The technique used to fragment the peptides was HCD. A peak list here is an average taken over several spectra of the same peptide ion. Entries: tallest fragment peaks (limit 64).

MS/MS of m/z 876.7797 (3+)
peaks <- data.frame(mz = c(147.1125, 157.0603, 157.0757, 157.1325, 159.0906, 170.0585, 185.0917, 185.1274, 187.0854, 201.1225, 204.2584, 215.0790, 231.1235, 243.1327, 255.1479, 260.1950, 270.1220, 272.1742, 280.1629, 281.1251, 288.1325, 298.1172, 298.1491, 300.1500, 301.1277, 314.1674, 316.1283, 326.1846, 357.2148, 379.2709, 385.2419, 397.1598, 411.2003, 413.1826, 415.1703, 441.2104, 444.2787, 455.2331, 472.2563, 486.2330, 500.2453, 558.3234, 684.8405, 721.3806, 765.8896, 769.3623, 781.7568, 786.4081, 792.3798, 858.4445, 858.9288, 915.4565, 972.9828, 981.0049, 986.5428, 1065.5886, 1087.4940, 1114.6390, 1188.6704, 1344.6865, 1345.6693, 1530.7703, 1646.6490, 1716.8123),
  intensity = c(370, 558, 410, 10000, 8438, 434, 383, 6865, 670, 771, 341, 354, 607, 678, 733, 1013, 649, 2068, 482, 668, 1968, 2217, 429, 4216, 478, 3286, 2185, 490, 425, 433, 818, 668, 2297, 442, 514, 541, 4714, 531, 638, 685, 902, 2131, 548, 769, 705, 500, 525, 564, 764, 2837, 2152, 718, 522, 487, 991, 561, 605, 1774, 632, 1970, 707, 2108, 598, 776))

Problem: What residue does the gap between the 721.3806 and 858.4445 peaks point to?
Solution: They sit 137.0639 apart, and that matches histidine (H) (residue mass 137.0589).

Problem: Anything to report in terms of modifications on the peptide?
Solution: No.

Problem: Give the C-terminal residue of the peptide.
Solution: Lysine, K.

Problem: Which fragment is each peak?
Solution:
y1: 147.1125
a2: 157.1325
imm. W: 159.0906
internal PS: 185.0917
b2: 185.1274
internal SL: 201.1225
internal LE: 243.1327
y2: 260.1950
internal EW-CO: 288.1325
internal EW-H2O: 298.1172
internal LAD: 300.1500
internal HY: 301.1277
b3: 314.1674
internal EW: 316.1283
internal HYN: 415.1703
y4: 444.2787
a4: 472.2563
internal WLAD: 486.2330
b4: 500.2453
y5: 558.3234
y6: 721.3806
y12++: 765.8896
y7: 858.4445
y13++: 858.9288
y14++: 915.4565
y15++: 972.9828
y8: 986.5428
y9: 1114.6390
y11: 1344.6865
y11 iso1: 1345.6693
y12: 1530.7703
y13: 1716.8123

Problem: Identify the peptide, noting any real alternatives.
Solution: ALEWLADIWWDDKKHYNPSLK
Reliability: 99%

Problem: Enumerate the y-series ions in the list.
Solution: y1, y2, y4, y5, y6, y7, y8, y9, y11, y12, y13, y14 and y15.

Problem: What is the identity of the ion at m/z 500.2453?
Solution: m/z 500.2453 is b4: the first 4 residues (ALEW), charge 1+.

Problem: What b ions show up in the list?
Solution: b2, b3 and b4.